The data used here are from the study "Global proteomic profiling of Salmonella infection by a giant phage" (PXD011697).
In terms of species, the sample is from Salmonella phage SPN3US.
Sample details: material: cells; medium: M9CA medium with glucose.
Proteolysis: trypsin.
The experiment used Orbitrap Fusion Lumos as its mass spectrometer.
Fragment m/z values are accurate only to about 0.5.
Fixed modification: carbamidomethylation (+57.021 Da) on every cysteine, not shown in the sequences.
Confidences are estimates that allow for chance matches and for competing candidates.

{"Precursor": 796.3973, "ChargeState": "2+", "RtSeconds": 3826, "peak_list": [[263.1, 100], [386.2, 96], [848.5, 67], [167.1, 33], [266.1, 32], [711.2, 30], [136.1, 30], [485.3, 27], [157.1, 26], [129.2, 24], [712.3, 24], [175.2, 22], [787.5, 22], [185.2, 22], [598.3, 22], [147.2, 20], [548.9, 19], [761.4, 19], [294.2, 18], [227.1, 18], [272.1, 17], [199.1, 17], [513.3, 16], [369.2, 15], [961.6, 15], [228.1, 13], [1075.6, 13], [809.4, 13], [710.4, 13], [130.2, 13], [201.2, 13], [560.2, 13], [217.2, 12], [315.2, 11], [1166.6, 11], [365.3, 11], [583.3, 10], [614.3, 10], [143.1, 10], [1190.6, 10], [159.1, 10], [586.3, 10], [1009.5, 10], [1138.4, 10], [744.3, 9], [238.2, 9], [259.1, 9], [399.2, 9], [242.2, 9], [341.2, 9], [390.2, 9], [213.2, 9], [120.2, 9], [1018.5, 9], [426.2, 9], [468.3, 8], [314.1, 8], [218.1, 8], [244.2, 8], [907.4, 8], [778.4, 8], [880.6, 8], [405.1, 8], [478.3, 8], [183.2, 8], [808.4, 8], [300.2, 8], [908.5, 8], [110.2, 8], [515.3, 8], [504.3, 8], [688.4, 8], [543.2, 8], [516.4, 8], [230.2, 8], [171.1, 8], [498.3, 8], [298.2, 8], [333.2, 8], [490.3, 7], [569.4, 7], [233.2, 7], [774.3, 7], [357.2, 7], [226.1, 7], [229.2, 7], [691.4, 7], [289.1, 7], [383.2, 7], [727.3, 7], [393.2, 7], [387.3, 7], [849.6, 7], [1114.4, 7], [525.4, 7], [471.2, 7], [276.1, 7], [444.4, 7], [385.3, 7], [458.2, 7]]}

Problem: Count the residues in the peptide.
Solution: Peptide length = 14 residues.

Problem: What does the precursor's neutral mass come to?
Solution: The value is 1590.780 Da, the product of (m/z − 1.00728) and 2.

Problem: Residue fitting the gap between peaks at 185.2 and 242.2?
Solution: Difference 57.0, in line with glycine (G) (residue mass 57.0).

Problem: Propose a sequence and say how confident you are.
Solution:
  ALGCDNISYLVPNR (very high)

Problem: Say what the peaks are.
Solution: 136.1 = immonium Y, 157.1 = a2+ or y1-H2O+, 167.1 = b2-H2O+, 175.2 = y1+, 185.2 = b2+, 242.2 = b3+, 272.1 = y2-NH3+, 289.1 = y2+, 369.2 = y3-NH3+, 386.2 = y3+, 387.3 = y3+ iso1, 468.3 = y4-NH3+, 485.3 = y4+, 598.3 = y5+, 614.3 = b6-NH3+, 727.3 = b7-NH3+, 744.3 = b7+, 761.4 = y6+, 787.5 = prec-H2O++, 848.5 = y7+, 849.6 = y7+ iso1, 961.6 = y8+, 1075.6 = y9+, 1190.6 = y10+

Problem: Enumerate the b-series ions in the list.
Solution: b2, b3 and b7.

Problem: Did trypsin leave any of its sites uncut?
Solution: No missed sites.